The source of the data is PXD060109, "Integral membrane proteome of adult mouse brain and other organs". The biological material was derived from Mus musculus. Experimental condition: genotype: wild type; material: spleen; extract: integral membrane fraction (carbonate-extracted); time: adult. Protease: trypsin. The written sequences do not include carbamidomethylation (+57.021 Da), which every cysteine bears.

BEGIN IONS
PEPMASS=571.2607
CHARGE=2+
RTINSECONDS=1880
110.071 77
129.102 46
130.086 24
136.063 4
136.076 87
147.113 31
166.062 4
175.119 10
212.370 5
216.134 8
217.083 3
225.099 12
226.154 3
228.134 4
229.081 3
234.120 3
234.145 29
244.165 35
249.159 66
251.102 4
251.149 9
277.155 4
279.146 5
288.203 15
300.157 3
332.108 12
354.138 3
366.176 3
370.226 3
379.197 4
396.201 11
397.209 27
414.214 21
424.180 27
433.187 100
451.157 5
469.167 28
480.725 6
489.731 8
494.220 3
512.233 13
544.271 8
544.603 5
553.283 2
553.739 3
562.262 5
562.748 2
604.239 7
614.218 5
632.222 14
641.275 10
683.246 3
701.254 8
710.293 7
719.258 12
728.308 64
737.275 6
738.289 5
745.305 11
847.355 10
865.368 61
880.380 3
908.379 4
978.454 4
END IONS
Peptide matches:
- YIHSEDYSK - almost certain, 99%
Molecular formula: C51H72N12O18
Calculated monoisotopic mass: 1140.5088 Da
Error: -1.7 ppm
Matched intensity: 82%
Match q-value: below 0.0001
Protein's organism: Mus musculus
Neutral mass: 1140.507 Da
Residues whose order the peaks leave open: none
Matched peaks:
imm H 110.071
y1-H2O 129.102
y1-NH3 130.086
imm Y 136.076
y1 147.113
y2-H2O 216.134
int SE 217.083
int HS 225.099
y2 234.145
a2 249.159
int YS 251.102
int IH 251.149
b2 277.155
int SED 332.108
int HSE 354.138
y3-H2O 379.197
b3-H2O 396.201
y3 397.209
b3 414.214
y7-H2O(2+) 424.180
y7(2+) 433.187
int HSED 469.167
y8-H2O(2+) 480.725
y8(2+) 489.731
y4-H2O 494.220
y4 512.233
precursor-H2O(2+) 562.262
precursor-NH3(2+) 562.748
y5 641.275
y6-H2O 710.293
y6 728.308
b6 745.305
y7-H2O 847.355
y7 865.368
a7 880.380
b7 908.379
y8 978.454